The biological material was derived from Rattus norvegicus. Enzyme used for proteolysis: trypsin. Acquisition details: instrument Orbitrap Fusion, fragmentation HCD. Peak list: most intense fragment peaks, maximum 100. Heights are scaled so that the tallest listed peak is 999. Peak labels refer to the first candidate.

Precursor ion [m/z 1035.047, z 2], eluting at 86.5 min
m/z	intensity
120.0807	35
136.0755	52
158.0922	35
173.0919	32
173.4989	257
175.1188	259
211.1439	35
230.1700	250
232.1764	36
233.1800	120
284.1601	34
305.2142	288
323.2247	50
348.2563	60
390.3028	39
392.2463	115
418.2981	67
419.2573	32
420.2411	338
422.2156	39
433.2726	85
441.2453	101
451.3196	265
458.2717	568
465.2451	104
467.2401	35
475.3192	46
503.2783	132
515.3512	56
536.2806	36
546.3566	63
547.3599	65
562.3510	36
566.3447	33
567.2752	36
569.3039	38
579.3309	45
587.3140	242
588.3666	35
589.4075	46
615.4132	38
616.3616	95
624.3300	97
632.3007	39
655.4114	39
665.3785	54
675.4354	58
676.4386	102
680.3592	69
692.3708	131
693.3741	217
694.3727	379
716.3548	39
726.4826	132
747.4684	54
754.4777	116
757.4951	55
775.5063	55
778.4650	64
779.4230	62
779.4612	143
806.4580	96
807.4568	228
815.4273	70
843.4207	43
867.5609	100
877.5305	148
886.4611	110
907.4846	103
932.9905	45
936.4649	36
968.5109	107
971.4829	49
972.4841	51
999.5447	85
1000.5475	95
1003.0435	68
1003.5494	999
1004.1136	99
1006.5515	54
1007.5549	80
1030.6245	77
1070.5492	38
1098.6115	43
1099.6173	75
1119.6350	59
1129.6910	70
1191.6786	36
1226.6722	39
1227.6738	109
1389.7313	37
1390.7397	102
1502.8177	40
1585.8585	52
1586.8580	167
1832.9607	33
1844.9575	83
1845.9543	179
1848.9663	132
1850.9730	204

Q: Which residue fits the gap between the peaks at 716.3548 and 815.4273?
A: Peak-to-peak difference 99.0725; matches valine (V), residue mass 99.0684.

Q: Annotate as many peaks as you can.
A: immonium Y 136.0755 | y1-17 158.0922 | y1 175.1188 | int PSV 284.1601 | cleaved tag 305.2142 | a1 392.2463 | b1 420.2411 | y4-17 441.2453 | y4 458.2717 | b2-64 503.2783 | b2 567.2752 | y5-18 569.3039 | y5 587.3140 | b3-64 616.3616 | b3 680.3592 | y6 716.3548 | b4-64 779.4230 | y7 815.4273 | b4 843.4207 | y8 886.4611 | b5-64 907.4846 | b5 971.4829 | b5+i 972.4841 | y9 999.5447 | y9+i 1000.5475 | p-64^2 1003.0435 | b6-64 1006.5515 | b6 1070.5492 | y10 1098.6115 | b7-64 1119.6350 | y11 1226.6722 | y12 1389.7313 | y13 1502.8177 | y14-64 1585.8585

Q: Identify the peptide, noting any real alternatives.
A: (+304.21)-DM(+15.99)LYQVLAVEEPSVR
Probability correct: 99%

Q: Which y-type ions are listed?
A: y1, y4, y5, y6, y7, y8, y9, y10, y11, y12 and y13.

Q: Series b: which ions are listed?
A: b1, b2, b3, b4, b5 and b6.